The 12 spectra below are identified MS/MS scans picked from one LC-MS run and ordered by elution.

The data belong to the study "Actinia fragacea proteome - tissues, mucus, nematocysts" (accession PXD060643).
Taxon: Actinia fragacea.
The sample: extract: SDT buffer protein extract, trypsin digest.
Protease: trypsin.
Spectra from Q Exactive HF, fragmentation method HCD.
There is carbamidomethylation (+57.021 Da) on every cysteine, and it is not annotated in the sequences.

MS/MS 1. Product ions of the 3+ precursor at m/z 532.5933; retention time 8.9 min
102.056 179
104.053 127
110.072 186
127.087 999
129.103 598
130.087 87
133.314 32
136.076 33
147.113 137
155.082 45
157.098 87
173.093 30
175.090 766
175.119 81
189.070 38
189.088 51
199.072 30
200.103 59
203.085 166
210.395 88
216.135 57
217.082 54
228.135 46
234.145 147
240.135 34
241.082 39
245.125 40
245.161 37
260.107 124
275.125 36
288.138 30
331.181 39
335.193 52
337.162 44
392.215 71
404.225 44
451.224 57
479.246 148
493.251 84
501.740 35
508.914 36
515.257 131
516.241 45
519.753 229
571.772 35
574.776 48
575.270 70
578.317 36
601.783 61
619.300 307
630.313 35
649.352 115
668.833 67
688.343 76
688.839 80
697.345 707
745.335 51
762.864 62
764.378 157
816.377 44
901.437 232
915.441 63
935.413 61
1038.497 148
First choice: AMGVAQHHDAVSGTSK
Assignment confidence: confident
Theoretical neutral mass: 1594.7522 Da; Bond coverage: 14 of 15; Residues whose order the peaks leave open: A5-Q6
Matched peaks:
- 104.05: immonium M
- 110.07: immonium H
- 129.10: y1-H2O
- 130.09: y1-NH3
- 147.11: y1
- 157.10: int GV
- 175.09: a2
- 189.07: int MG
- 189.09: int TS
- 200.10: int AQ
- 203.09: b2
- 216.14: y2-H2O
- 228.14: int GVA
- 234.15: y2
- 260.11: b3
- 275.13: int HH
- 288.14: int MGV
- 335.19: y3
- 337.16: int AQH
- 392.22: y4
- 451.22: y9++
- 479.25: y5
- 508.91: y15+++
- 519.75: y10++
- 574.78: y11-H2O++
- 575.27: y11-NH3++
- 578.32: y6
- 619.30: y12++
- 649.35: y7
- 668.83: y13++
- 688.34: y14-H2O++
- 688.84: y14-H2O++ isotope
- 697.35: y14++
- 762.86: y15++
- 764.38: y8
- 901.44: y9
- 1038.50: y10

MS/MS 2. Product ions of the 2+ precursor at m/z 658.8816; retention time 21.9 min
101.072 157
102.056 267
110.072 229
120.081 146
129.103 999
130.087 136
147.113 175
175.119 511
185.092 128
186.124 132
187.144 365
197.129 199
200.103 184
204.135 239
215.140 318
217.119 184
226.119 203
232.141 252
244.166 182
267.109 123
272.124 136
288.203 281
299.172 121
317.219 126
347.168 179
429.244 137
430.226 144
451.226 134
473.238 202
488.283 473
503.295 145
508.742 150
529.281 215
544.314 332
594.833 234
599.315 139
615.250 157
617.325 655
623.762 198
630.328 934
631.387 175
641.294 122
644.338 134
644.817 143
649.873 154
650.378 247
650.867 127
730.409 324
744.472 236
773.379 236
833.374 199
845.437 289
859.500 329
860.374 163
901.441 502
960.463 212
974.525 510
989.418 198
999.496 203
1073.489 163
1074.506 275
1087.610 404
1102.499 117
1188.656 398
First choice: KTIDDLKNTIR
Assignment confidence: confident
Theoretical neutral mass: 1315.7460 Da; Bond coverage: 9 of 10; Residues whose order the peaks leave open: N8-T9
Matched peaks:
- 175.12: y1
- 288.20: y2
- 503.30: y4
- 544.31: y9++
- 594.83: y10++
- 631.39: y5
- 649.87: parent-H2O++
- 744.47: y6
- 859.50: y7
- 974.53: y8
- 1087.61: y9
- 1188.66: y10

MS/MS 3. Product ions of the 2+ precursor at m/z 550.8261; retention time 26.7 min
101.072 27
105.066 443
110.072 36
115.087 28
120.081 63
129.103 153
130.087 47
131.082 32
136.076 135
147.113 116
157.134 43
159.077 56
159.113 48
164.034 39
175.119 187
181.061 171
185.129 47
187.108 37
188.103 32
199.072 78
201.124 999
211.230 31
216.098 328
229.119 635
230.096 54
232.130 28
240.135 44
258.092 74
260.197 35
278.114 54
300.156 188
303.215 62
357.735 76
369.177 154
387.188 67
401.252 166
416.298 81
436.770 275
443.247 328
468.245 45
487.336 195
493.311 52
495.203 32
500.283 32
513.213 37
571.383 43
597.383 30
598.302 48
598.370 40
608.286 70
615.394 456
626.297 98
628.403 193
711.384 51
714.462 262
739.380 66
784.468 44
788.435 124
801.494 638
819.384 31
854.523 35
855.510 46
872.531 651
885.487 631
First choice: DLASVQALKR
Assignment confidence: confident
Theoretical neutral mass: 1099.6350 Da; Bond coverage: 9 of 9; Residues whose order the peaks leave open: none
Matched peaks:
- 101.07: immonium Q
- 131.08: int AS-CO
- 157.13: int LA-CO
- 159.08: int AS
- 159.11: int SV-CO
- 175.12: y1
- 185.13: int LA
- 187.11: int SV
- 201.12: a2
- 229.12: b2
- 300.16: b3
- 303.22: y2
- 357.74: y6++
- 369.18: b4-H2O
- 387.19: b4
- 401.25: y7++
- 416.30: y3
- 436.77: y8++
- 468.25: b5-H2O
- 487.34: y4
- 493.31: y9++
- 598.37: y5-NH3
- 615.39: y5
- 714.46: y6
- 784.47: y7-NH3
- 801.49: y7
- 854.52: y8-H2O
- 855.51: y8-NH3
- 872.53: y8

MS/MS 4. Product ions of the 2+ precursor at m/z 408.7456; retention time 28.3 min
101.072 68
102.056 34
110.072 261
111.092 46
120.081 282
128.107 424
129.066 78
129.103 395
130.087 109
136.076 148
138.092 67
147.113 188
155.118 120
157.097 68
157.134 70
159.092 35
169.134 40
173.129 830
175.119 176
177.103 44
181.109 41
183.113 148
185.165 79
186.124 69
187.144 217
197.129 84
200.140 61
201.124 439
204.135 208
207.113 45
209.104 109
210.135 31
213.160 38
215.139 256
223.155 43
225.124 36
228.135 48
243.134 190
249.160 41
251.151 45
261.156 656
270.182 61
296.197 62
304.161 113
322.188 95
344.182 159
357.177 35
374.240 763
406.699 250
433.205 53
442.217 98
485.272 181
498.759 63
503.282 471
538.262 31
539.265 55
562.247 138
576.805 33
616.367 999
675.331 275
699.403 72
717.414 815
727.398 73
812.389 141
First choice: VTLELGGK
Assignment confidence: confident
Theoretical neutral mass: 815.4753 Da; Bond coverage: 7 of 7; Residues whose order the peaks leave open: none
Matched peaks:
- 102.06: immonium E
- 129.10: y1-H2O
- 130.09: y1-NH3
- 147.11: y1
- 173.13: a2
- 183.11: b2-H2O
- 186.12: y2-H2O
- 187.14: int TL-CO
- 197.13: int TL-H2O
- 201.12: b2
- 204.14: y2
- 215.14: int TL
- 225.12: int LE-H2O
- 243.13: int LE
- 261.16: y3
- 296.20: b3-H2O
- 344.18: int TLE
- 357.18: int ELGG
- 374.24: y4
- 485.27: y5-H2O
- 503.28: y5
- 616.37: y6
- 699.40: y7-H2O
- 717.41: y7
Likely also present: AGVLAHLEEER, charge 3, m/z 408.55; its peaks: b2 129.07, y1 175.12, b3 228.14, y2 304.16, y3 433.21, y4 562.25, y5 675.33, y6 812.39

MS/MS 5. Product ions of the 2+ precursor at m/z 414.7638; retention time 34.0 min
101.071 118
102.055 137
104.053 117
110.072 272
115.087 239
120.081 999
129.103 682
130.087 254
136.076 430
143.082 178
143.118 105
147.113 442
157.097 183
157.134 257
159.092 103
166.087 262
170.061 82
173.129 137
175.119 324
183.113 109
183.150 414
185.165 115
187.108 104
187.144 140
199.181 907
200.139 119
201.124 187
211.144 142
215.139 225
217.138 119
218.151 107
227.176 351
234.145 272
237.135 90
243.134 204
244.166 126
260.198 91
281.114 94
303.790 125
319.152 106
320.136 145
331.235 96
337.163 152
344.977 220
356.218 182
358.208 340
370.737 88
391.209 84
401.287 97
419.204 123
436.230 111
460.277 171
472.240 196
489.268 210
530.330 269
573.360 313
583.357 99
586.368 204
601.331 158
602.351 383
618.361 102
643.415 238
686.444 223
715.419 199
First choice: AAIIELAK
Assignment confidence: confident
Theoretical neutral mass: 827.5117 Da; Bond coverage: 6 of 7; Residues whose order the peaks leave open: none
Matched peaks:
- 102.06: immonium E
- 115.09: a2
- 129.10: y1-H2O
- 130.09: y1-NH3
- 143.08: b2
- 147.11: y1
- 200.14: y2-H2O
- 201.12: y2-NH3
- 218.15: y2
- 331.24: y3
- 370.74: y7-NH3++
- 460.28: y4
- 573.36: y5
- 686.44: y6

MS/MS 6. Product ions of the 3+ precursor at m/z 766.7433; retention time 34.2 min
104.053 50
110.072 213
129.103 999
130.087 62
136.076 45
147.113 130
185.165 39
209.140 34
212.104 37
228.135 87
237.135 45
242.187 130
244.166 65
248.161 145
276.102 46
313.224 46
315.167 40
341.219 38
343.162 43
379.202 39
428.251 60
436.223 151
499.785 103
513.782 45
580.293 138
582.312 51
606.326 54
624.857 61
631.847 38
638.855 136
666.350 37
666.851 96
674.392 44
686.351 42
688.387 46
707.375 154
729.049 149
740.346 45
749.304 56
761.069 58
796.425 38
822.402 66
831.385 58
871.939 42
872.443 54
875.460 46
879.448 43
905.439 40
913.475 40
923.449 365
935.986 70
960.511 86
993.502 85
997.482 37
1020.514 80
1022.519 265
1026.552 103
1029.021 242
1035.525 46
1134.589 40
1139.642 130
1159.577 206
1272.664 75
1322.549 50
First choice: IKADKENNILHVTDTGIGMTK
Assignment confidence: confident
Theoretical neutral mass: 2297.2049 Da; Bond coverage: 18 of 20; Residues whose order the peaks leave open: E6-N8
Matched peaks:
- 104.05: immonium M
- 110.07: immonium H
- 129.10: y1-H2O
- 130.09: y1-NH3
- 147.11: y1
- 209.14: int HV-CO
- 228.14: int NI
- 237.14: int HV
- 242.19: b2
- 248.16: y2
- 313.22: b3
- 315.17: int KAD
- 341.22: int NIL
- 379.20: y3
- 428.25: b4
- 436.22: y4
- 513.78: b9++
- 580.29: y11++
- 606.33: y6
- 638.86: b11++
- 686.35: y19+++
- 688.39: b12++
- 707.38: y7
- 729.05: y20+++
- 761.07: parent-NH3+++
- 796.43: b14++
- 822.40: y8
- 871.94: y16++
- 872.44: y16++ isotope
- 875.46: b16++
- 905.44: y9-H2O
- 913.48: b8
- 923.45: y9
- 935.99: y17++
- 960.51: b18++
- 993.50: y18++
- 1020.51: y19-NH3++
- 1022.52: y10
- 1026.55: b9
- 1029.02: y19++
- 1139.64: b10
- 1159.58: y11
- 1272.66: y12

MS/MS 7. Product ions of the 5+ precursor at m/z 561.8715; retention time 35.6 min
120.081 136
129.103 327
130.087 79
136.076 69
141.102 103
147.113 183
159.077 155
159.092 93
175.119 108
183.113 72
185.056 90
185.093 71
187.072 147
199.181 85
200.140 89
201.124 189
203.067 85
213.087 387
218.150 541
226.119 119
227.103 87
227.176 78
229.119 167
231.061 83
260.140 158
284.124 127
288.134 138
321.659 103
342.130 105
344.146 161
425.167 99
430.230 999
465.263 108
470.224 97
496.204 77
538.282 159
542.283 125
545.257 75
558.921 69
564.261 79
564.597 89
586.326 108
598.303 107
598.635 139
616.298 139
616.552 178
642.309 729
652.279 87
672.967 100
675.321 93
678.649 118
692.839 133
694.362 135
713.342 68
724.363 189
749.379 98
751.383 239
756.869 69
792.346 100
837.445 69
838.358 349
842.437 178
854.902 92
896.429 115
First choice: IDDPEDKKPEDWDKPQNIPDPDAK
Assignment confidence: probable
Theoretical neutral mass: 2804.3141 Da; Bond coverage: 8 of 23; Residues whose order the peaks leave open: I1-D2, P4-D13, K14-I18, P21-D22
Matched peaks:
- 129.10: y1-H2O
- 130.09: y1-NH3
- 147.11: y1
- 159.09: immonium W
- 200.14: y2-H2O
- 201.12: a2
- 218.15: y2
- 229.12: b2
- 284.12: int PDA
- 321.66: y6++
- 342.13: int DPE
- 344.15: b3
- 425.17: int PDPD
- 430.23: y4
- 470.22: int PEDK
- 496.20: int PDPDA
- 545.26: y5
- 642.31: y6
- 792.35: b13++

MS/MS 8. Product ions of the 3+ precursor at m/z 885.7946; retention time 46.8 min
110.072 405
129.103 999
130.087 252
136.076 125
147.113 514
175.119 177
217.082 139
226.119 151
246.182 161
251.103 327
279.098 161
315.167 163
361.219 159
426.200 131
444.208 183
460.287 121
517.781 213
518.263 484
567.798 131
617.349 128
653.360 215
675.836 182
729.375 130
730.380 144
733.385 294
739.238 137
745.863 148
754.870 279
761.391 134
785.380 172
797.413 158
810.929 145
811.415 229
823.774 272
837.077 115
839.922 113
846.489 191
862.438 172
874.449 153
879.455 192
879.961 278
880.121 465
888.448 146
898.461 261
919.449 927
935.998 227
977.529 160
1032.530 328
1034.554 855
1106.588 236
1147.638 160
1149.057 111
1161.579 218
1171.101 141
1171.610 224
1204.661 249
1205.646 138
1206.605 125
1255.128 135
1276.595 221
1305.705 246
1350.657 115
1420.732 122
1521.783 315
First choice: ADKENNILHVTDTGIGMTKEELVK
Assignment confidence: confident
Theoretical neutral mass: 2654.3585 Da; Bond coverage: 18 of 23; Residues whose order the peaks leave open: A1-D2, N5-I7, T18-K19
Matched peaks:
- 110.07: immonium H
- 129.10: y1-H2O
- 130.09: y1-NH3
- 147.11: y1
- 217.08: int TD
- 246.18: y2
- 315.17: b3
- 426.20: b4-H2O
- 444.21: b4
- 517.78: y9++
- 518.26: b9++
- 567.80: b10++
- 617.35: y5
- 653.36: y12++
- 675.84: b12++
- 745.86: b14-H2O++
- 754.87: b14++
- 761.39: y14++
- 785.38: b7
- 810.93: y15++
- 811.42: b15++
- 823.77: y22+++
- 839.92: b16++
- 846.49: y7
- 879.46: y16++
- 879.96: y16++ isotope
- 880.12: parent-NH3+++
- 898.46: b8
- 936.00: y17++
- 977.53: y8
- 1034.55: y9
- 1106.59: y20++
- 1147.64: y10
- 1149.06: b21++
- 1171.10: y21++
- 1171.61: y21++ isotope
- 1204.66: y11
- 1255.13: b23++
- 1305.71: y12
- 1350.66: b12
- 1420.73: y13
- 1521.78: y14

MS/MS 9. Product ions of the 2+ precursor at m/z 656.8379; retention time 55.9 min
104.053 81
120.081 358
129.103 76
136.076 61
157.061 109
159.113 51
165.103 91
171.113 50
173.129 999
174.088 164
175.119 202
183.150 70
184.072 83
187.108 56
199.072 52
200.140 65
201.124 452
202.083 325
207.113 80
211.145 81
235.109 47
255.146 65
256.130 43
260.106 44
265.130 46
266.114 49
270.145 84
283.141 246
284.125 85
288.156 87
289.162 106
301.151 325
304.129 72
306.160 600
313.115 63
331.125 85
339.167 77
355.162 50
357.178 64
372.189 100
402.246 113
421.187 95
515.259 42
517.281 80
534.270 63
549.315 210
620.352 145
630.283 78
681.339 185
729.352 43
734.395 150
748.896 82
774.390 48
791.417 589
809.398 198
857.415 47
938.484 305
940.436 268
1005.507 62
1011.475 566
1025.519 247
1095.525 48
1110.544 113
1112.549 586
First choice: SLSSFGNAFLNR
Assignment confidence: confident
Theoretical neutral mass: 1311.6571 Da; Bond coverage: 10 of 11; Residues whose order the peaks leave open: S1-L2
Matched peaks:
- 120.08: immonium F
- 173.13: a2
- 175.12: y1
- 201.12: b2
- 207.11: int SF-CO
- 235.11: int SF
- 270.15: b3-H2O
- 288.16: b3
- 289.16: y2
- 357.18: b4-H2O
- 402.25: y3
- 549.32: y4
- 620.35: y5
- 734.40: y6
- 774.39: y7-NH3
- 791.42: y7
- 938.48: y8
- 1025.52: y9
- 1095.53: y10-NH3
- 1112.55: y10

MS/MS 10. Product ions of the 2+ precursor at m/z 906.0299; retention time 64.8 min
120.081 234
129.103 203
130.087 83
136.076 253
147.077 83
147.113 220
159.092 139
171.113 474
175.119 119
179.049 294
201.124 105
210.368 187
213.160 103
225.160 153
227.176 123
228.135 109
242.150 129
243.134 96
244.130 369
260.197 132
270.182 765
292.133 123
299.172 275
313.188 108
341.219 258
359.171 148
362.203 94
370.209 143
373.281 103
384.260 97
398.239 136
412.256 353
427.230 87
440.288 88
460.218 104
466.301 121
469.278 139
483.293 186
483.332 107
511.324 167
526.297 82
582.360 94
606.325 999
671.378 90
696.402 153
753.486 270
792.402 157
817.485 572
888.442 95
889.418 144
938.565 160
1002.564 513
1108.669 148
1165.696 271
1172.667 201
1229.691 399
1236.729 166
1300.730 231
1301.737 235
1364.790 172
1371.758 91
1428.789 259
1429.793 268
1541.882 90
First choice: VAVLGAAGGIGQPM(ox)SLLLK
Assignment confidence: confident
Theoretical neutral mass: 1810.0386 Da; Bond coverage: 13 of 18; Residues whose order the peaks leave open: V1-A2, G11-Q12, P13-L16
Matched peaks:
- 129.10: y1-H2O
- 130.09: y1-NH3
- 147.11: y1
- 171.11: b2
- 228.14: int GGI
- 242.15: int LGA
- 260.20: y2
- 270.18: b3
- 299.17: int IGQ
- 313.19: int LGAA
- 341.22: int AVLG
- 373.28: y3
- 440.29: b5
- 483.33: a6
- 511.32: b6
- 582.36: b7
- 671.38: int PM(ox)SLLL
- 696.40: b9
- 753.49: y7-CH4SO
- 817.49: y7
- 938.57: y9-CH4SO
- 1002.56: y9
- 1108.67: y11-CH4SO
- 1165.70: y12-CH4SO
- 1172.67: y11
- 1229.69: y12
- 1236.73: y13-CH4SO
- 1300.73: y13
- 1301.74: y13 isotope
- 1364.79: y15-CH4SO
- 1371.76: y14
- 1428.79: y15
- 1429.79: y15 isotope
- 1541.88: y16

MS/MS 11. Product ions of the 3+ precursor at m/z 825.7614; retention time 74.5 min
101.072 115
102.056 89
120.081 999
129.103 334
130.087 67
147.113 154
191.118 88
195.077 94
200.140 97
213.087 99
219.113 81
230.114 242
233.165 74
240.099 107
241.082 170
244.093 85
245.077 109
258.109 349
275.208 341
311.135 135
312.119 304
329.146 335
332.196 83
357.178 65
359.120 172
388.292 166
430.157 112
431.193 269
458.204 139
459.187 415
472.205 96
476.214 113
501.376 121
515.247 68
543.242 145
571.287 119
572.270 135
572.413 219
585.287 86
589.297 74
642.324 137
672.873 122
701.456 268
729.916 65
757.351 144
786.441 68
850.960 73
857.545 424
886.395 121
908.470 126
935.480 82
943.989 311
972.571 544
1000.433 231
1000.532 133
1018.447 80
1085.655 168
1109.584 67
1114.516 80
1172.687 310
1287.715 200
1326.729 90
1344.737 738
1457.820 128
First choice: QEAFLADENLGDSLDGVEALIKK
Assignment confidence: confident
Theoretical neutral mass: 2474.2540 Da; Bond coverage: 20 of 22; Residues whose order the peaks leave open: Q1-E2, G16-V17
Matched peaks:
- 101.07: a1
- 102.06: immonium E
- 120.08: immonium F
- 129.10: y1-H2O
- 130.09: y1-NH3
- 147.11: y1
- 191.12: int AF-CO
- 219.11: int AF
- 230.11: a2
- 240.10: b2-H2O
- 241.08: b2-NH3
- 244.09: int EN
- 245.08: int DE
- 258.11: b2
- 275.21: y2
- 311.14: b3-H2O
- 312.12: b3-NH3
- 329.15: b3
- 332.20: int AFL
- 357.18: int ENL
- 359.12: int DEN
- 388.29: y3
- 430.16: int ADEN
- 458.20: b4-H2O
- 459.19: b4-NH3
- 472.21: int DENL
- 476.21: b4
- 501.38: y4
- 571.29: b5-H2O
- 572.27: b5-NH3
- 572.41: y5
- 589.30: b5
- 642.32: b6-H2O
- 672.87: y13++
- 701.46: y6
- 757.35: b7-H2O
- 786.44: y15++
- 850.96: y16++
- 857.55: y8
- 886.40: b8-H2O
- 908.47: y17++
- 935.48: y18-NH3++
- 943.99: y18++
- 972.57: y9
- 1000.43: b9-H2O
- 1000.53: y19++
- 1018.45: b9
- 1085.66: y10
- 1109.58: y21++
- 1172.69: y11
- 1287.72: y12
- 1326.73: y13-H2O
- 1344.74: y13
- 1457.82: y14

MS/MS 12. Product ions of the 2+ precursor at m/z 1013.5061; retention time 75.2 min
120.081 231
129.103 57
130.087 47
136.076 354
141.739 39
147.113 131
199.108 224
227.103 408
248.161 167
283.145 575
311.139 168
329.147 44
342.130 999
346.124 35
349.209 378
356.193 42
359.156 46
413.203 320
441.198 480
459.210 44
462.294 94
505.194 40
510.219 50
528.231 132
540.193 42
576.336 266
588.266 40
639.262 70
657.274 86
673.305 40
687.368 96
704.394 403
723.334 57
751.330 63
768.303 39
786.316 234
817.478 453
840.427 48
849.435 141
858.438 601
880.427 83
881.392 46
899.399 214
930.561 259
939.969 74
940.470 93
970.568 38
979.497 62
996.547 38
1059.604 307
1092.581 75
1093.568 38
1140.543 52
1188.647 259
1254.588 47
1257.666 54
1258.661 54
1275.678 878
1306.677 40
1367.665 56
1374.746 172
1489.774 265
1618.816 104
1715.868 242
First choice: FYPEDVSEELIQNITTK
Assignment confidence: confident
Theoretical neutral mass: 2024.9943 Da; Bond coverage: 16 of 16; Residues whose order the peaks leave open: none
Matched peaks:
- 120.08: immonium F
- 129.10: y1-H2O
- 130.09: y1-NH3
- 136.08: immonium Y
- 147.11: y1
- 199.11: int PE-CO
- 227.10: int PE
- 248.16: y2
- 283.15: a2
- 311.14: b2
- 342.13: int PED
- 346.12: int SEE
- 349.21: y3
- 356.19: int IQN
- 441.20: int PEDV
- 459.21: int SEEL
- 462.29: y4
- 505.19: int YPED
- 528.23: int PEDVS
- 576.34: y5
- 657.27: int PEDVSE
- 687.37: y6-NH3
- 704.39: y6
- 723.33: a6
- 751.33: b6
- 817.48: y7
- 849.44: y15-H2O++
- 858.44: y15++
- 930.56: y8
- 939.97: y16++
- 940.47: y16++ isotope
- 1059.60: y9
- 1188.65: y10
- 1257.67: y11-H2O
- 1258.66: y11-NH3
- 1275.68: y11
- 1374.75: y12
- 1489.77: y13
- 1618.82: y14
- 1715.87: y15